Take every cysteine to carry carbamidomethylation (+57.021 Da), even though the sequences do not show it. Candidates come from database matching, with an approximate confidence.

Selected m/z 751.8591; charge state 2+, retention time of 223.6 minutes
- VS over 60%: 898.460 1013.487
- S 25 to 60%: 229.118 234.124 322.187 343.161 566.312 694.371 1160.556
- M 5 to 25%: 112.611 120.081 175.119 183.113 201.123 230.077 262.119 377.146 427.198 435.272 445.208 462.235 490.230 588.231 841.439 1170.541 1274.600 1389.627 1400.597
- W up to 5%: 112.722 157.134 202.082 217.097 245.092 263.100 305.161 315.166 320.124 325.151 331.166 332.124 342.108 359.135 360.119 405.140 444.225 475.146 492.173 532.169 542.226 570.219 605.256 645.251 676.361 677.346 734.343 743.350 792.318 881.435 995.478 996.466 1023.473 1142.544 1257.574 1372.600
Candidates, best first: {"LDNFDGFQMLFR": "99%"}
Chemical formula: C69H99N17O19S
Mass error: +0.8 ppm
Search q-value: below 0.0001
Observed mass: 1501.704 Da
Residues whose order the peaks leave open: none
Peak labels: 175.119 y1, 322.187 y2, 435.272 y3, 566.312 y4, 694.371 y5, 841.439 y6, 898.460 y7, 1013.487 y8, 1160.556 y9, 1274.600 y10, 1389.627 y11, 229.118 b2, 343.161 b3, 490.230 b4, 605.256 b5, 305.161 y2-NH3, 677.346 y5-NH3, 881.435 y7-NH3, 995.478 y8-H2O, 996.466 y8-NH3, 1142.544 y9-H2O, 1257.574 y10-NH3, 1372.600 y11-NH3, 325.151 b3-H2O, 588.231 b5-NH3, 645.251 b6-NH3, 792.318 b7-NH3, 201.123 a2, 315.166 a3, 462.235 a4, 743.350 p-NH3(2+), 202.082 DN-CO internal, 230.077 DN internal, 234.124 NF-CO internal, 262.119 NF internal, 320.124 FDG internal, 377.146 DNF internal, 492.173 DNFD internal, 120.081 imm(F)

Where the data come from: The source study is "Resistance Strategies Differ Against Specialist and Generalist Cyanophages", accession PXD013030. Digestion was done with trypsin. Tandem mass spectra were obtained on Q Exactive by means of HCD fragmentation.